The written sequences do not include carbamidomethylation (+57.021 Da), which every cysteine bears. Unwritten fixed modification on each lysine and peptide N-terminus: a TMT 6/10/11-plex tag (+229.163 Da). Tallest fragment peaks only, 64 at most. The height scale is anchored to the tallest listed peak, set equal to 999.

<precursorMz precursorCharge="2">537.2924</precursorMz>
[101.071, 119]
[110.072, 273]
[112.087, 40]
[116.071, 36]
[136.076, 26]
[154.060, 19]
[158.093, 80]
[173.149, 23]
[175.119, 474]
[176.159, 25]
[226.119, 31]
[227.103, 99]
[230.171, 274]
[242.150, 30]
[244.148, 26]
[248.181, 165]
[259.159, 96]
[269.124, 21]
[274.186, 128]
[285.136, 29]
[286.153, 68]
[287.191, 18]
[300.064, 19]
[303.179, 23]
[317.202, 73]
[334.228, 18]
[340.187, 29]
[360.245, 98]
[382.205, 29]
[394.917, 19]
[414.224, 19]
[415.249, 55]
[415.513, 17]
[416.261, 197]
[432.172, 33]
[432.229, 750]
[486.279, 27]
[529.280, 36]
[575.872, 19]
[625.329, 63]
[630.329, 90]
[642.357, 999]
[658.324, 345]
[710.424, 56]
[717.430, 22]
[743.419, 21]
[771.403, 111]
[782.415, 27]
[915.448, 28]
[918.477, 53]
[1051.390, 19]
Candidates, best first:
- SDPELQR | 99%
Chemical formula: C42[13C]4H77N12[15N]O16
Bond coverage: 6 of 6
Taxon: Homo sapiens
Marked peaks:
y5 642.36
b2 432.23
y1 175.12
b4 658.32
whole tag 230.17
y3 416.26
immonium Q 101.07
b5 771.40
int PE 227.10
a4 630.33
y1-NH3 158.09
b1 317.20
y2-NH3 286.15
y5-NH3 625.33
immonium R-NH3 112.09
b3 529.28
int LQ 242.15
int PEL 340.19
y2 303.18

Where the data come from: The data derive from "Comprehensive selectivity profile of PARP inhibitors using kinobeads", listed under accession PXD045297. The sample originates from Homo sapiens. Recorded for this sample: material: lysate mix of HEK293, K-562, HepG2 cells and placenta; method: kinobeads pull-down, TMT labelled. The protease here was trypsin.